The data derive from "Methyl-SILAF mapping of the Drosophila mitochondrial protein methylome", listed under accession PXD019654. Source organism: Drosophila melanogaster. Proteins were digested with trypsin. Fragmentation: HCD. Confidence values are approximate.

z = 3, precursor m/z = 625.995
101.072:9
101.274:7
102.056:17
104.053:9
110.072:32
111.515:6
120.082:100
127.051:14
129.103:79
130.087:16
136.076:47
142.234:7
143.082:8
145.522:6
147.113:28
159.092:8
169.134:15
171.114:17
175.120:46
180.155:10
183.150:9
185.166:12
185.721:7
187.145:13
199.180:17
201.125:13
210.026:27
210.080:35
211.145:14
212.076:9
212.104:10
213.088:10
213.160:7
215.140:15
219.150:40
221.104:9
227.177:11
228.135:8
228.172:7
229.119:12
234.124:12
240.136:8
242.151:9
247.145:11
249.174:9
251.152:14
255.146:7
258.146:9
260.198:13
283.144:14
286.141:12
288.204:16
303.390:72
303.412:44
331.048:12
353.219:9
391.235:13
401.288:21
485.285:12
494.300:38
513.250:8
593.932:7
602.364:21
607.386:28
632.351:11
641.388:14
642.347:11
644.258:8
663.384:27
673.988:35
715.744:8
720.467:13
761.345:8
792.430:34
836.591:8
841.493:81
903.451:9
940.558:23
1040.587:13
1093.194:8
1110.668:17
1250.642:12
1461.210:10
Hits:
- VFEHLNESKEFDLLR: confident
Mods: none; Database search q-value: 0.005; Species: Drosophila melanogaster; Neutral mass: 1874.963 Da; Order not shown by the fragments: V1-F2, E3-H4, N6-K9, F11-D12
Ions assigned: 102.056: Imm-E, 110.072: Imm-H, 120.082: Imm-F, 175.120: y1, 219.150: a2, 247.145: b2, 288.204: y2, 401.288: y3, 513.250: b4, 663.384: y5, 792.430: y6, 1250.642: y10